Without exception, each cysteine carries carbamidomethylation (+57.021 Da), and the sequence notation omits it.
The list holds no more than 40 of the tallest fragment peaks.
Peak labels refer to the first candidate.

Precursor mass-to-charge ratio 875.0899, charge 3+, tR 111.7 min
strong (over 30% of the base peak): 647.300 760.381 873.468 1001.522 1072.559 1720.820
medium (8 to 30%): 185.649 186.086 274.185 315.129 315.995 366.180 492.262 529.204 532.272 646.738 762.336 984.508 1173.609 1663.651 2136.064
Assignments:
186.086  b2
274.185  y2
315.129  b3
492.262  y8-H2O^2
529.204  b5-H2O
532.272  y4
647.300  y5
760.381  y6
873.468  y7
1001.522  y8
1072.559  y9
1173.609  y10
1720.820  y15
Candidate: QGETMVEKPYSEATAQLIDEEVR [99%]
Mods: none
Molecular formula: C111H179N29O42S
Monoisotopic mass: 2622.2483 Da
Precursor error: -0.2 ppm
Cleavages seen: 11 of 22
Precursor neutral mass: 2622.248 Da
Order taken from the database: Q1-G2, T4-K8, P9-A13, V22-R23

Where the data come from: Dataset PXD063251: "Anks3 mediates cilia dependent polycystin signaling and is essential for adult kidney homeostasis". Sample organism: Mus musculus. The proteins had been digested by trypsin. The data come from Q Exactive Plus.